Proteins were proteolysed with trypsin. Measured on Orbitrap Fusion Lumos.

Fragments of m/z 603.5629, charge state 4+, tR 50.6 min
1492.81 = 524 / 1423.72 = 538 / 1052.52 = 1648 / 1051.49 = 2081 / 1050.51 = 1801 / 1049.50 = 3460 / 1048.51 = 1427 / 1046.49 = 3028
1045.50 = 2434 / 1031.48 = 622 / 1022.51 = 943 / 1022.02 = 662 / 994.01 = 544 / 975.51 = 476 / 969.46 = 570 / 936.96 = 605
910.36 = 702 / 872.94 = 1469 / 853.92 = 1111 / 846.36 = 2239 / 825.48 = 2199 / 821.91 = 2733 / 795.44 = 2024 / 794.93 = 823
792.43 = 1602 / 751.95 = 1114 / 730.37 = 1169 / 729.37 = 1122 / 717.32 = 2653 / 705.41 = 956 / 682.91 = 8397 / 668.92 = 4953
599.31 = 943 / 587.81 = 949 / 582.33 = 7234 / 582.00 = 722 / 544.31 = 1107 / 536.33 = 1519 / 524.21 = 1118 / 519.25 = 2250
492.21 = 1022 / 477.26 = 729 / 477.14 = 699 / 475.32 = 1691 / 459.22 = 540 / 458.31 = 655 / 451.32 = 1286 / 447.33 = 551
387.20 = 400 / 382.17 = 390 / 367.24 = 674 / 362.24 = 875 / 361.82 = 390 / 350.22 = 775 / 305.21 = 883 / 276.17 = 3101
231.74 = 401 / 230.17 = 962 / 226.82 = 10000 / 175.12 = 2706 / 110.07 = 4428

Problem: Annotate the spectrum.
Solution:
ion	m/z
immonium H	110.07
y1	175.12
y2	276.17
whole tag	305.21
b1	362.24
internal PLR	367.24
y3-H2O	387.20
a2	447.33
b2	475.32
y8-CH4SO++	492.21
y4	519.25
y8++	524.21
b7++	536.33
b12+++	544.31
precursor-NH3++++	599.31
b10++	682.91
b4	705.41
y6-CH4SO	717.32
y14-CH4SO++	821.91
y7-CH4SO	846.36
y14++	853.92
y7	910.36

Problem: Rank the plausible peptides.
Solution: (+304.21)-GLETPLRPPVHEM(+15.99)DNETR [almost certain, 99%]

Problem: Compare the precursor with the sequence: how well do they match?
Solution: The m/z should be 603.5632 in theory, so the error is -0.4 ppm.

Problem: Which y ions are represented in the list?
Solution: y1, y2, y4, y7, y8 and y14.

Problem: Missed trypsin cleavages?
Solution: Zero missed sites.